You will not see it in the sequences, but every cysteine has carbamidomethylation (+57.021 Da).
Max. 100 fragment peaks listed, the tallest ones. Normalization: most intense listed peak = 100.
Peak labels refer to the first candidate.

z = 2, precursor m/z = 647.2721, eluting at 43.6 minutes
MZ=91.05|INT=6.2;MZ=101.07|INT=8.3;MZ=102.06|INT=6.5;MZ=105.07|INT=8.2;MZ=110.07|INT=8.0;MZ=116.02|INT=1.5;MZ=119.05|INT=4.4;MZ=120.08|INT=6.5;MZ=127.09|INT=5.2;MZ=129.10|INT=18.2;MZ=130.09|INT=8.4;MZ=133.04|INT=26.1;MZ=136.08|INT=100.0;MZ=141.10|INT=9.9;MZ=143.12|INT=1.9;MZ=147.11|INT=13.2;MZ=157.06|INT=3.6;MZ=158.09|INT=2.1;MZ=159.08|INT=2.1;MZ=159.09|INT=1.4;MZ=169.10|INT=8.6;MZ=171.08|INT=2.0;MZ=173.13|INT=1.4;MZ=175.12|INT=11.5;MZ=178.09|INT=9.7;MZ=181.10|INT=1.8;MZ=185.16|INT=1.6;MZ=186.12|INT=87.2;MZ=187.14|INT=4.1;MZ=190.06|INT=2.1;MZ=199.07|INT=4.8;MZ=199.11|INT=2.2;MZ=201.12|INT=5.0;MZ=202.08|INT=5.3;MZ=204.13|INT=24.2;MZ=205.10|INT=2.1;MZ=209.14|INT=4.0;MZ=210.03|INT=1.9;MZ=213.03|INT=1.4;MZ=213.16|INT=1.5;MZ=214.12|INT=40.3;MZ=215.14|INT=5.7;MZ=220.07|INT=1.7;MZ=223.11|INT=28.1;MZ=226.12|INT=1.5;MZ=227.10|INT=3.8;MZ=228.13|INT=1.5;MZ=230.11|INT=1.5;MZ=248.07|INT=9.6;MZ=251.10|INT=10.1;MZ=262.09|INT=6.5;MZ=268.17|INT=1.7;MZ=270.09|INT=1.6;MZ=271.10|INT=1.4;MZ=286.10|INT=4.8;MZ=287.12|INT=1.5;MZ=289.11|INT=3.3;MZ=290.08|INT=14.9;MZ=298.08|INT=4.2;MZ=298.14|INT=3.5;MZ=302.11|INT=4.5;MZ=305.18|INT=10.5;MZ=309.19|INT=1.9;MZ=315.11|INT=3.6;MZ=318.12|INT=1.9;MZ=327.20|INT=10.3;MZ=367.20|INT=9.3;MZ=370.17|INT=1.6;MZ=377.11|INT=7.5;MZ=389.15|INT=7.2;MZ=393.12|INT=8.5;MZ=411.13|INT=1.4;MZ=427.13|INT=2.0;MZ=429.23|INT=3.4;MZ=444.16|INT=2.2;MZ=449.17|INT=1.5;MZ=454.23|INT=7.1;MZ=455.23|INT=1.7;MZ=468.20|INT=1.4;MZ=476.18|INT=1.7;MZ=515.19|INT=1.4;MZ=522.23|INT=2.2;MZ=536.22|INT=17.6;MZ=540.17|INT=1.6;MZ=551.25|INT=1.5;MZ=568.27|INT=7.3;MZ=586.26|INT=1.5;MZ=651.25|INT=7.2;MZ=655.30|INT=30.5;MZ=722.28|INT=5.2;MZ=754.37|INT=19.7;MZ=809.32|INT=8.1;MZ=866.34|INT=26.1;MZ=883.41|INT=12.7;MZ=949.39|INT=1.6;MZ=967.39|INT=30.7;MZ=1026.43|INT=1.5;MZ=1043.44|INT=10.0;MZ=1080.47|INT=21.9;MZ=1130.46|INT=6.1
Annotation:
147.11,y1+
204.13,y2+
367.20,y3+
454.23,y4+
568.27,y5+
655.30,y6+
754.37,y7+
883.41,y8+
1043.44,y9+
522.23,y9++
251.10,b2+
411.13,b3+
540.17,b4+
129.10,y1-H2O+
130.09,y1-NH3+
186.12,y2-H2O+
551.25,y5-NH3+
393.12,b3-H2O+
223.11,a2+
271.10,int SNS-H2O
289.11,int SNS
377.11,int SCE
389.15,int CEV
476.18,int SCEV
102.06,Imm-E
133.04,Imm-C(cam)
136.08,Imm-Y
Candidate sequences:
* YSCEVSNSYGK	confident, 99%
Mods: only the fixed ones
Precursor mass error: -3.6 ppm
Protein match: Titin isoform X4 (ttn.1, A0AC58GHI6)
Taxon: Danio rerio
Observed mass: 1292.530 Da
Order taken from the database: Y1-S2
Looks chimeric with: NVLTGSADNSCR (2+, m/z 647.30): y1+ 175.12, b2+ 214.12, b3+ 327.20, y4+ 536.22, y5+ 651.25, y6+ 722.28, y7+ 809.32, y8+ 866.34, y9+ 967.39, y10+ 1080.47

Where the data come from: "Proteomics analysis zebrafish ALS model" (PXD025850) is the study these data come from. The sample under study is from Danio rerio. Sample details: material: whole larvae; time: 6 days post fertilization. Enzyme used for proteolysis: trypsin. Measured on Q Exactive.